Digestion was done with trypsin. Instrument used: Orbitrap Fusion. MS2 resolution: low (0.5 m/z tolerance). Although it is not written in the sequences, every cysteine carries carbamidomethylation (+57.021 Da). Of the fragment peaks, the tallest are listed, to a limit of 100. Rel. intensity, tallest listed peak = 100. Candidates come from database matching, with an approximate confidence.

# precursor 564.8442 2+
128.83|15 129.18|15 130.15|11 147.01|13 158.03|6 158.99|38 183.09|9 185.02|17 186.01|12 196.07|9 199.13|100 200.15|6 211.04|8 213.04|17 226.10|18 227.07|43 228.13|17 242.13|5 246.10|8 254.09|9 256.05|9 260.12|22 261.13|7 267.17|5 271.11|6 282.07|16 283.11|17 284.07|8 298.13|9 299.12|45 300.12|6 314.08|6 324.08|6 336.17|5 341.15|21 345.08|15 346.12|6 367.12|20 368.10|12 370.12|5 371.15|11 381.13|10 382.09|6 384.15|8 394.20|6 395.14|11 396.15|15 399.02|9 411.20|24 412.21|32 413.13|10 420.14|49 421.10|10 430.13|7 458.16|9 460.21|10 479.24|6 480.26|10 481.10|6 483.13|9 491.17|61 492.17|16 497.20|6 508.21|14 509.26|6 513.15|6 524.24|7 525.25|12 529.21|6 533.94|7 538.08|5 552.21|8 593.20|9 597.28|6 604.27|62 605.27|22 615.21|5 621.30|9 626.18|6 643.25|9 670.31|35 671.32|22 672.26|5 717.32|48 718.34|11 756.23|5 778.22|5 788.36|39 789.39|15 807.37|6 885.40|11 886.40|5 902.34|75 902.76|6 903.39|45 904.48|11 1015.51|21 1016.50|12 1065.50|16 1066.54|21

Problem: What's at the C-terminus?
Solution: K = lysine.

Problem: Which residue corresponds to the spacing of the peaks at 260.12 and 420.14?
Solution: The gap amounts to 160.02; the matching residue is cysteine (C) with carbamidomethylation at residue mass 160.03.

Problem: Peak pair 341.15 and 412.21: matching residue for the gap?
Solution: Gap 71.06: alanine (A), residue mass 71.04.

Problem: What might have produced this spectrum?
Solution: ILNALIACLK
Assignment confidence: 0.99

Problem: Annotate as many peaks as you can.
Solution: {"y1": 147.01, "y2": 260.12, "y3": 420.14, "y4": 491.17, "y5": 604.27, "y6": 717.32, "y7": 788.36, "y8": 902.34, "y9": 1015.51, "b2": 227.07, "b3": 341.15, "b4": 412.21, "b5": 525.25, "y2-H2O": 242.13, "y8-NH3": 885.40, "b3-NH3": 324.08, "b4-H2O": 394.20, "b4-NH3": 395.14, "b6-NH3": 621.30, "a2": 199.13, "a4": 384.15, "b5-NH3 or y9(2+)": 508.21, "b4 isotope": 413.13, "y3 isotope": 421.10, "y4 isotope": 492.17, "y5 isotope": 605.27, "y6 isotope": 718.34, "y7 isotope": 789.39, "y8-NH3 isotope": 886.40, "y9 isotope": 1016.50}

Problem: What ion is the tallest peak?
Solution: The identity of the m/z 199.13 peak is a2: the first 2 residues (IL), charge 1+, minus CO.